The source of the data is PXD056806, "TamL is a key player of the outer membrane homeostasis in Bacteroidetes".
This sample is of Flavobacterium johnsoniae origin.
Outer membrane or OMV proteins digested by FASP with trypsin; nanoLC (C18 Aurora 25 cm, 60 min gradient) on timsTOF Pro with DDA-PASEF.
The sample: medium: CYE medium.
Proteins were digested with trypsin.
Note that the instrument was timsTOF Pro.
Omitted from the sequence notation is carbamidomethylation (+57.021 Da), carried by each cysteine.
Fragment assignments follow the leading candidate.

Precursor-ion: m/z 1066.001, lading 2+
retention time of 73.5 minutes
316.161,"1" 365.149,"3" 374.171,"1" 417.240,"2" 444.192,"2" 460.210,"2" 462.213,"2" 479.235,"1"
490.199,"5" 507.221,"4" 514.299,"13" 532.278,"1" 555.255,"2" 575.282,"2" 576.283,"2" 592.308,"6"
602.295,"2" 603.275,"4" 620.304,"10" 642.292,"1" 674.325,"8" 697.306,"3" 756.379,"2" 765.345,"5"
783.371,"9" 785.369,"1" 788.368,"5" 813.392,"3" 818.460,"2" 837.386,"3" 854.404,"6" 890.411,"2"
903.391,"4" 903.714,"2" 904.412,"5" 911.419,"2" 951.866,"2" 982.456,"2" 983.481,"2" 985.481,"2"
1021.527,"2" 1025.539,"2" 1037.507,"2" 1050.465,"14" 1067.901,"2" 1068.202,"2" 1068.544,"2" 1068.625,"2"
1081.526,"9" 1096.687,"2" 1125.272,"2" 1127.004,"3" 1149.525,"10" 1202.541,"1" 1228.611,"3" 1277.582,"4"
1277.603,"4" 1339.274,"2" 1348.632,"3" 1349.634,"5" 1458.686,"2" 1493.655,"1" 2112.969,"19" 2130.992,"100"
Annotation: y3 417.240; b5-NH3 490.199; b5 507.221; y4 514.299; y9++ 575.282; a6 592.308; b6-H2O 602.295; b6-NH3 603.275; b6 620.304; y5 674.325; b7-H2O 765.345; b7 783.371; y6 788.368; b8-NH3 837.386; b8 854.404; y7 903.391; b9 982.456; y8 1050.465; b10 1081.526; y9 1149.525; b11 1228.611; y10 1277.603; y11 1348.632; y12-H2O 1493.655; p 2130.992
Suggested sequence: AASNYLYAQVFDNCPELR
Reliability: 0.99
Other possibilities: none found
Modified residues: only the fixed ones
Share of listed intensity explained: 70%
Bond coverage: 11 of 17
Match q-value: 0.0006
Specificity: one end was not made by the enzyme
Order not fixed by the main ion series: A1-Y5, E16-R18